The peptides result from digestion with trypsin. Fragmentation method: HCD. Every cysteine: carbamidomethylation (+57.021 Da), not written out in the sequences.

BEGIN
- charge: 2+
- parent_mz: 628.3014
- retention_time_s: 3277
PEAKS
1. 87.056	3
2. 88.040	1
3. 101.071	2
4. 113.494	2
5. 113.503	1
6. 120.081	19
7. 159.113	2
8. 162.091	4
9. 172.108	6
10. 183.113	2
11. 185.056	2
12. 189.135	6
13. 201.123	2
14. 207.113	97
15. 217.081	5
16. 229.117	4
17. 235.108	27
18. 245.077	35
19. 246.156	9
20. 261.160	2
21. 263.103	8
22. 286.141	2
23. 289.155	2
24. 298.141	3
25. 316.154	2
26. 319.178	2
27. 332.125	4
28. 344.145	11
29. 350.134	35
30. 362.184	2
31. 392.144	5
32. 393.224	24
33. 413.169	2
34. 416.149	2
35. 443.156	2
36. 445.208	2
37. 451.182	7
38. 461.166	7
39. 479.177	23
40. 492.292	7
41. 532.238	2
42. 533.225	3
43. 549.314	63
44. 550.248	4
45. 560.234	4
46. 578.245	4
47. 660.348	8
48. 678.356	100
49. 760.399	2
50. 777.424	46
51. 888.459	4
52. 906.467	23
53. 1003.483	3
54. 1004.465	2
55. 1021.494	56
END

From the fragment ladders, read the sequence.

From precursor m/z 628.3014 and charge 2+, the neutral mass comes to 1254.588 Da.

Take water plus a proton (19.018) as the start and read the y series from the C-terminus:
y? 189.135: +170.117 = a gap, perhaps A + V, or G + L/I
y? 246.156: +57.021 = G
y? 393.224: +147.068 = F
y? 492.292: +99.068 = V
y? 549.314: +57.022 = G
y? 678.356: +129.042 = E
y? 777.424: +99.068 = V
y? 906.467: +129.043 = E
y? 1021.494: +115.027 = D
Remainder from the last y ion to MH+: 234.10 = a gap, perhaps A + Y, or F + S, or H + P

b fragments, read from the N-terminus, starting with one proton (1.007):
b2 235.108: +234.101 = a gap, perhaps A + Y, or F + S, or H + P
b3 350.134: +115.026 = D
b4 479.177: +129.043 = E
b5 578.245: +99.068 = V

Partial sequence: [234.101]DEVEGVFG[170.117].

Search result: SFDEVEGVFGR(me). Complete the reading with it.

SF weighs 234.100, for the gap of 234.101.
R(me) weighs 170.117, for the gap of 170.117.
Whole peptide: calculated 1254.588 Da, measured 1254.588.

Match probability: 0.99
Fragment ions:
| m/z | ion |
|---|---|
| 189.135 | y1 |
| 246.156 | y2 |
| 393.224 | y3 |
| 492.292 | y4 |
| 549.314 | y5 |
| 678.356 | y6 |
| 777.424 | y7 |
| 906.467 | y8 |
| 1021.494 | y9 |
| 235.108 | b2 |
| 350.134 | b3 |
| 479.177 | b4 |
| 578.245 | b5 |
| 172.108 | y1-NH3 |
| 660.348 | y6-H2O |
| 760.399 | y7-NH3 |
| 888.459 | y8-H2O |
| 1003.483 | y9-H2O |
| 1004.465 | y9-NH3 |
| 332.125 | b3-H2O |
| 461.166 | b4-H2O |
| 560.234 | b5-H2O |
| 207.113 | a2 |
| 451.182 | a4 |
| 550.248 | a5 |
| 201.123 | internal EV-CO |
| 217.081 | internal DE-CO |
| 229.117 | internal EV |
| 245.077 | internal DE |
| 263.103 | internal FD |
| 286.141 | internal VEG |
| 344.145 | internal DEV |
| 392.144 | internal FDE |
| 88.040 | immonium D |
| 120.081 | immonium F |